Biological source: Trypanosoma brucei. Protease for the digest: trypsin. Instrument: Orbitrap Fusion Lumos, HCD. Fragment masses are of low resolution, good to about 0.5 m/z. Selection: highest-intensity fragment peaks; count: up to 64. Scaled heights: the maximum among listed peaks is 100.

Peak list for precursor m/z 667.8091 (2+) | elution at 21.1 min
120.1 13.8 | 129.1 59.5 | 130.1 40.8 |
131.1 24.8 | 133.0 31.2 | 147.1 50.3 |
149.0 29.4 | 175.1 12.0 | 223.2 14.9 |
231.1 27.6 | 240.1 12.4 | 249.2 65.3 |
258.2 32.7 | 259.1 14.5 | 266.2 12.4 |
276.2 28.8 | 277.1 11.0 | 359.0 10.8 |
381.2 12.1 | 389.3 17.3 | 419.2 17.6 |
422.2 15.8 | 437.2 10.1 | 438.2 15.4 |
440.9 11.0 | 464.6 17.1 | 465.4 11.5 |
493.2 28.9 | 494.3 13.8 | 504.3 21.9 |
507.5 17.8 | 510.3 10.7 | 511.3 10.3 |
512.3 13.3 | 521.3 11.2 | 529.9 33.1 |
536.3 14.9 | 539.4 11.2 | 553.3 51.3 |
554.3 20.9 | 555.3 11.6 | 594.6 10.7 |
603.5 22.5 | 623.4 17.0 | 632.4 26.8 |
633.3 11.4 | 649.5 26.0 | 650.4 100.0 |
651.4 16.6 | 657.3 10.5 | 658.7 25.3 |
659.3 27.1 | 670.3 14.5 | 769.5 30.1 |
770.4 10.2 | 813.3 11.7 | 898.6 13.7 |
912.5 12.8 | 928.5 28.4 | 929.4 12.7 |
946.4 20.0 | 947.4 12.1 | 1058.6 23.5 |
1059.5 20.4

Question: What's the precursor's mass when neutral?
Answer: Take the m/z, subtract 1.00728, multiply what remains by 2, and you get 1333.604 Da.

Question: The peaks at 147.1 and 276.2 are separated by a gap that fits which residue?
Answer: Delta = 129.1; match: glutamate (E) (residue mass 129.0).

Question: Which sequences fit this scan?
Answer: EFC[+57.0215]EHKDIEK
Confidence: 0.99
Lower-ranked matches: none found

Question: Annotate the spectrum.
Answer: immonium F at 120.1; y_1-H2O at 129.1; y_1 at 147.1; a_2 at 249.2; y_2-H2O at 258.2; y_2 at 276.2; b_2 at 277.1; y_3 at 389.3; b_3-H2O at 419.2; b_3 at 437.2; y_4 at 504.3; y_8++ at 529.9; y_9++ at 603.5; y_5 at 632.4; y_5 13C at 633.3; y_6 at 769.5; y_6 13C at 770.4; b_6-H2O at 813.3; y_7 at 898.6; b_7-H2O at 928.5; b_7 at 946.4; b_7 13C at 947.4; y_8 at 1058.6

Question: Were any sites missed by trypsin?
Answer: The sequence shows 1: after K6.

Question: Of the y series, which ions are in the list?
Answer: y1, y2, y3, y4, y5, y6, y7, y8 and y9.

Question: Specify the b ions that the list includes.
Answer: b2, b3 and b7.